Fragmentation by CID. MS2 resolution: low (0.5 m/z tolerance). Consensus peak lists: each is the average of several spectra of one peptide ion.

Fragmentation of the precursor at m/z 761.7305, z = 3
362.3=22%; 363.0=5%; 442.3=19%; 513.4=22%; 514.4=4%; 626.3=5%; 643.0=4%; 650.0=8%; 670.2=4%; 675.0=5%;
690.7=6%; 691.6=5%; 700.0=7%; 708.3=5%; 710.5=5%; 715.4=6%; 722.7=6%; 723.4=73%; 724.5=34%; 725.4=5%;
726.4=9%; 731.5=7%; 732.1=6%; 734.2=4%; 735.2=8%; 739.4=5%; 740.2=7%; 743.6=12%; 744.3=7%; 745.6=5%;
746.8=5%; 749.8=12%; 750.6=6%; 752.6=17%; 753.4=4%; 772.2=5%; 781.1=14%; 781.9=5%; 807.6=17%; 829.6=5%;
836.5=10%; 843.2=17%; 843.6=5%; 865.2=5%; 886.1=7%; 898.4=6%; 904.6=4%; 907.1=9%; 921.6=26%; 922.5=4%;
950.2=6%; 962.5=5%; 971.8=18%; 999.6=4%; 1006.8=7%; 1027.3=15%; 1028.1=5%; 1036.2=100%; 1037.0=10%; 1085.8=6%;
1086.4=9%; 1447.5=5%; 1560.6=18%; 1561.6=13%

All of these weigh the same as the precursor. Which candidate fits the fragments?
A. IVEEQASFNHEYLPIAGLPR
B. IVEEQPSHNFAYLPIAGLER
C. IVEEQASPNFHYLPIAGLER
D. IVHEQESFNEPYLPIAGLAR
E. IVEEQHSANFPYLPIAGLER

The answer is A. b and y ions matched: 25 for A, 7 for B, 9 for C, 3 for D and 6 for E.

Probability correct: 0.99
Fragment matches: {"442.3": "y4", "513.4": "y5", "626.3": "y6", "723.4": "y7", "362.3": "y7^2", "836.5": "y8", "999.6": "y9", "807.6": "y14^2", "843.2": "y15^2", "907.1": "y16^2", "971.8": "y17^2", "1036.2": "y18^2", "1085.8": "y19^2", "670.2": "b6", "904.6": "b8", "643.0": "b11^2", "1447.5": "b12", "1560.6": "b13", "781.1": "b13^2", "829.6": "b14^2", "886.1": "b15^2", "921.6": "b16^2", "950.2": "b17^2", "739.4": "b7-18", "715.4": "b12-18^2", "1027.3": "y18-18^2 or y18-17^2", "514.4": "y5+i", "1561.6": "b13+i"}